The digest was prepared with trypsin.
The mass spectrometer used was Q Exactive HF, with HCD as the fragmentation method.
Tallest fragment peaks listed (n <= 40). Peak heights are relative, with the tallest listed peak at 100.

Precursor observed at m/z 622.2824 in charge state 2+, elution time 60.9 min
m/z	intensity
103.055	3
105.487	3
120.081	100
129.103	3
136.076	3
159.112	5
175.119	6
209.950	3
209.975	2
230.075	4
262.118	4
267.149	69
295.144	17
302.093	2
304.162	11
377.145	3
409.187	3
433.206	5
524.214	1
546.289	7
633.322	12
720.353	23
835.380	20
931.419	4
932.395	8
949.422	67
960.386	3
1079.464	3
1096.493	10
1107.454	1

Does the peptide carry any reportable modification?
No modification to report.

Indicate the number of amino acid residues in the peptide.
Peptide length = 10 residues.

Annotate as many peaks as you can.
mz,ion
175.119,y1
304.162,y2
433.206,y3
546.289,y4
633.322,y5
720.353,y6
835.380,y7
949.422,y8
1096.493,y9
295.144,b2
409.187,b3
524.214,b4
931.419,y8-H2O
932.395,y8-NH3
1079.464,y9-NH3
267.149,a2
230.075,internal ND
262.118,internal FN
377.145,internal FND
120.081,immonium F

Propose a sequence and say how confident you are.
FFNDSSLEER
Reliability: 99%
Alternative assignments: none found

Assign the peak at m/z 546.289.
Assignment for m/z 546.289: y4, i.e. the last 4 residues (LEER), charge 1+.

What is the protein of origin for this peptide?
Ferritin-2, chloroplastic (FER2, Q9SRL5), residues 127 to 136; it is shared, with other genes numbering 6.

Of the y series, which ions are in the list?
y1, y2, y3, y4, y5, y6, y7, y8 and y9.

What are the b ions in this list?
b2, b3 and b4.